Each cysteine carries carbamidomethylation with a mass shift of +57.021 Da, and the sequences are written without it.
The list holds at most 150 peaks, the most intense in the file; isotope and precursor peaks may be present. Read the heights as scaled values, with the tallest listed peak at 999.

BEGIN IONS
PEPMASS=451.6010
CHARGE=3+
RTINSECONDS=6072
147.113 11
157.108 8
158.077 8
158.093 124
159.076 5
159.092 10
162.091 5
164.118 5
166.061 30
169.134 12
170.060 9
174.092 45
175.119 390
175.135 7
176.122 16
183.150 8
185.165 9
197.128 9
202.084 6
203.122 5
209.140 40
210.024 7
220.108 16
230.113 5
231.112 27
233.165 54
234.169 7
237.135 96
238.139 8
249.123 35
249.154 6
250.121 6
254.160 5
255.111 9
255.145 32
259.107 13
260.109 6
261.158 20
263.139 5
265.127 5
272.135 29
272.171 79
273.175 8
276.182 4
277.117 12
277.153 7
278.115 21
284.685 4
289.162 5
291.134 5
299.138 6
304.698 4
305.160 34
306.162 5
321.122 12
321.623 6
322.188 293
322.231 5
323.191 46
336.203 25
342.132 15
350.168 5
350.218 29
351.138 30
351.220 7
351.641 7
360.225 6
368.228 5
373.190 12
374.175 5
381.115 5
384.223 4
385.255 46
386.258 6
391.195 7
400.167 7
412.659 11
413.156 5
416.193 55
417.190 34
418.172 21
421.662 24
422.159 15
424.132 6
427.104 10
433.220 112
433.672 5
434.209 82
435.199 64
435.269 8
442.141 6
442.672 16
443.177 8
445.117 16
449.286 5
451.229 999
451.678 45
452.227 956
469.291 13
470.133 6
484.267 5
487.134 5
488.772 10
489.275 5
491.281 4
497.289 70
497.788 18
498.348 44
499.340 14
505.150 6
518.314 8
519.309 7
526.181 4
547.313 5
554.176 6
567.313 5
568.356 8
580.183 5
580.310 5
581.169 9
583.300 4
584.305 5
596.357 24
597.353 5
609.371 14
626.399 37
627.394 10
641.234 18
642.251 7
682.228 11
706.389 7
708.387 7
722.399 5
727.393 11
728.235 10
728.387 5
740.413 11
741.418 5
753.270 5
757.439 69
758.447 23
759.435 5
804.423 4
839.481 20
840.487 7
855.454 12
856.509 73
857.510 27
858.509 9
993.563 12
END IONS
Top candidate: FLVHVMQLLPR
ID confidence: 0.99
Not ruled out: nothing close
Mods: none | Calculated mass: 1351.7798 Da | Error: +1.0 ppm | Explained intensity: 30% | Backbone bonds with an ion: 9 of 10 | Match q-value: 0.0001 | Precursor neutral mass: 1351.781 Da | Residues the ladder does not order: F1-L2
Assignments: 175.119 y1; 272.171 y2; 385.255 y3; 498.348 y4; 626.399 y5; 757.439 y6; 856.509 y7; 993.563 y8; 261.158 b2; 360.225 b3; 497.289 b4; 596.357 b5; 727.393 b6; 855.454 b7; 157.108 y1-H2O; 158.093 y1-NH3; 254.160 y2-H2O; 255.145 y2-NH3; 368.228 y3-NH3; 609.371 y5-NH3; 740.413 y6-NH3; 839.481 y7-NH3; 488.772 y8-NH3++; 233.165 a2; 469.291 a4; 209.140 int VH-CO; 237.135 int VH; 260.109 int MQ; 336.203 int VHV; 350.218 int LVH; 373.190 int MQL; 449.286 int LVHV; 176.122 y1 M+1; 234.169 a2 M+1; 238.139 int VH M+1; 273.175 y2 M+1; 351.220 int LVH M+1; 386.258 y3 M+1; 489.275 y8-NH3++ M+1; 741.418 y6-NH3 M+1; 758.447 y6 M+1; 840.487 y7-NH3 M+1; 857.510 y7 M+1; 858.509 y7 M+2

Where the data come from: The biological source of the sample is Bombyx mori. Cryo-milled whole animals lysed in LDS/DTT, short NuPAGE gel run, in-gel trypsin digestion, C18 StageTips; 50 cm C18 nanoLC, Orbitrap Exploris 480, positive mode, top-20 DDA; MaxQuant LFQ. The proteins had been digested by trypsin. Instrument: Orbitrap Exploris 480 (fragmentation by HCD).